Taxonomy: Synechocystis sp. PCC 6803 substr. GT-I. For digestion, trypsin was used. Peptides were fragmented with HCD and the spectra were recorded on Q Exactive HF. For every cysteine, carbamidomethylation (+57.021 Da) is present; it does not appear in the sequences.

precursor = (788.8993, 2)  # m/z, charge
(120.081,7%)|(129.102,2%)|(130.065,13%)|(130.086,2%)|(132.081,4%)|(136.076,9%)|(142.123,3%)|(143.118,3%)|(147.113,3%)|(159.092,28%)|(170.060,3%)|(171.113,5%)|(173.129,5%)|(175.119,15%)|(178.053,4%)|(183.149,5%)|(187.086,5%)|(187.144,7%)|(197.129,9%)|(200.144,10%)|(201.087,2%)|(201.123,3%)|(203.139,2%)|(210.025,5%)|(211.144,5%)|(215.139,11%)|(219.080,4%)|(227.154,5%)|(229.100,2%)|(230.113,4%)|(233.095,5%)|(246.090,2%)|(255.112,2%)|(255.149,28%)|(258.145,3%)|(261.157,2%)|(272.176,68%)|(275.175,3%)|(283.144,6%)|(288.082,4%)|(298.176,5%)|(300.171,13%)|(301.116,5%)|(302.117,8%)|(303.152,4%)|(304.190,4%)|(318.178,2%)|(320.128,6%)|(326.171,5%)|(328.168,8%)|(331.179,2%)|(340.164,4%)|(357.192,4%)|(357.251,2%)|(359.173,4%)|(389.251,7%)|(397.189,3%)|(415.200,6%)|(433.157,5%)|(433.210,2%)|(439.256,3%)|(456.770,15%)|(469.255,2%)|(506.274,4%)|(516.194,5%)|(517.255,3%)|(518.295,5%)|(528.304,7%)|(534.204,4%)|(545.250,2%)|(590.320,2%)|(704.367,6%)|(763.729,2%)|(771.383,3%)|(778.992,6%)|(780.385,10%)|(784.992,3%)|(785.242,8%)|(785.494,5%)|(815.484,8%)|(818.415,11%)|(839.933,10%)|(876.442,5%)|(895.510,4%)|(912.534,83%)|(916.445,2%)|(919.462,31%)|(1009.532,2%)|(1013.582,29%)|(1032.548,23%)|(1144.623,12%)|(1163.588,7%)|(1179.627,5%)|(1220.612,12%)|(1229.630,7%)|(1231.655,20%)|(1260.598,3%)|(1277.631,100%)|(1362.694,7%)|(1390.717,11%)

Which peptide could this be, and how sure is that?
WLGGMLTNWETIR
Reliability: near certain

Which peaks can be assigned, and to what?
immonium W = 159.09, y1 = 175.12, GGM internal = 246.09, a2 = 272.18, b2 = 300.17, b3 = 357.19, LGGM internal = 359.17, y3 = 389.25, a5 = 517.26, y4 = 518.30, b5 = 545.25, y5 = 704.37, prec-NH3²⁺ = 780.39, y6 = 818.42, y7 = 919.46, y8 = 1032.55, y9 = 1163.59, y10 = 1220.61, y11-NH3 = 1260.60, y11 = 1277.63, y12 = 1390.72

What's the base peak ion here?
m/z: 1277.631 | Ion: y11 | Description: the last 11 residues (GGMLTNWETIR), charge 1+

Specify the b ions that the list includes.
b2, b3 and b5.

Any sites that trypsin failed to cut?
No site was missed.